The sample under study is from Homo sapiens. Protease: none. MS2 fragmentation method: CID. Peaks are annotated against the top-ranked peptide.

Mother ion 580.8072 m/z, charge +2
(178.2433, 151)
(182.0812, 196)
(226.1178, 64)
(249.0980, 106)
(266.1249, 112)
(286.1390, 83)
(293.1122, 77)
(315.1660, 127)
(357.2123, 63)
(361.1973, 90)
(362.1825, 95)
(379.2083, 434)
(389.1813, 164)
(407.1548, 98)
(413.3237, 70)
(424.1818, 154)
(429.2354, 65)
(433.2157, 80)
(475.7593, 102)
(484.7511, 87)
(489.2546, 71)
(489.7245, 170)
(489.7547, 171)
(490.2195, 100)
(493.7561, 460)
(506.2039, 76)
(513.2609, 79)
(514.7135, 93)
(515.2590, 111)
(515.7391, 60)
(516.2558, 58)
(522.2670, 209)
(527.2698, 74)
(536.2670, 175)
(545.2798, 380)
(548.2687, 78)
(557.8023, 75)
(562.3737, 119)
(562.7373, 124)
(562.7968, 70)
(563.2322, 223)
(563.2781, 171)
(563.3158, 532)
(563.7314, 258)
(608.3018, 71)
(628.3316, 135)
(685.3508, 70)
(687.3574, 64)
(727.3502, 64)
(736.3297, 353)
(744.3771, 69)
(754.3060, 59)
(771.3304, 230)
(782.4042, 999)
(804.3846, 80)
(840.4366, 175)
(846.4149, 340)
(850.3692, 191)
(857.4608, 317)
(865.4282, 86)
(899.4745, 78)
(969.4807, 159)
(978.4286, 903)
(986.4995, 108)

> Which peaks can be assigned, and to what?
b2-NH3 = 249.0980, b2 = 266.1249, y3-H2O = 286.1390, b3-H2O = 361.1973, b3-NH3 = 362.1825, b3 = 379.2083, b9++ = 429.2354, b10-H2O++ = 484.7511, b10++ = 493.7561, b5-NH3 = 516.2558, b11++ = 522.2670, y7 = 628.3316, y8 = 685.3508, b7 = 687.3574, b8-NH3 = 727.3502, b8 = 744.3771, y9 = 782.4042, b9-NH3 = 840.4366, b9 = 857.4608, b10-NH3 = 969.4807, b10 = 986.4995

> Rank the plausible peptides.
- QHIPGPGGIEGV [0.99]

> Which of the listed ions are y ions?
y7, y8 and y9.

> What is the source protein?
Syntaxin-binding protein 5 (STXBP5, Q5T5C0), residues 1079 to 1090.

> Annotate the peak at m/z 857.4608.
For m/z 857.4608, the assignment is b9: the first 9 residues (QHIPGPGGI), charge 1+.